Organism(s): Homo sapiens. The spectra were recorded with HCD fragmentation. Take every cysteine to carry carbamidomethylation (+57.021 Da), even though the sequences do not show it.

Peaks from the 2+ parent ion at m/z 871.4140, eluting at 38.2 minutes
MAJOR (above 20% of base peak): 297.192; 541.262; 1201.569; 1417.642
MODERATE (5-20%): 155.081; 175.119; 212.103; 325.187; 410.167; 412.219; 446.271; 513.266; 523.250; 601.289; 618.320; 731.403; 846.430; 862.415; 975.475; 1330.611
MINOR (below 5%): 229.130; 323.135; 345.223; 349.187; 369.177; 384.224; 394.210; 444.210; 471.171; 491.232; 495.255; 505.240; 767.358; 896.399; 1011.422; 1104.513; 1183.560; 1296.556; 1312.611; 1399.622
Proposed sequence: PGGLSEPEEDIGDTAVR (99%)
Mods: none; Theoretical neutral mass: 1740.8166 Da; Precursor mass error: -1.8 ppm; Matched intensity: 91%; Backbone bonds with an ion: 13 of 16; Protein: Nucleoside diphosphate-linked moiety X motif 6 (NUDT6, P53370); Protein positions: 174-190; Stretches of unproven order: P1-G2, G12-D13, A15-V16
Interpreted peaks: 175.119 = y(1), 345.223 = y(3), 446.271 = y(4), 618.320 = y(6), 731.403 = y(7), 846.430 = y(8), 975.475 = y(9), 1104.513 = y(10), 1201.569 = y(11), 601.289 = y(11)^2, 1330.611 = y(12), 1417.642 = y(13), 155.081 = b(2), 212.103 = b(3), 325.187 = b(4), 412.219 = b(5), 541.262 = b(6), 767.358 = b(8), 896.399 = b(9), 1011.422 = b(10), 1296.556 = b(13), 1183.560 = y(11)-18, 1312.611 = y(12)-18, 1399.622 = y(13)-18, 394.210 = b(5)-18, 523.250 = b(6)-18, 297.192 = a(4), 384.224 = a(5), 513.266 = a(6), 862.415 = parent-18^2, 471.171 = int PEED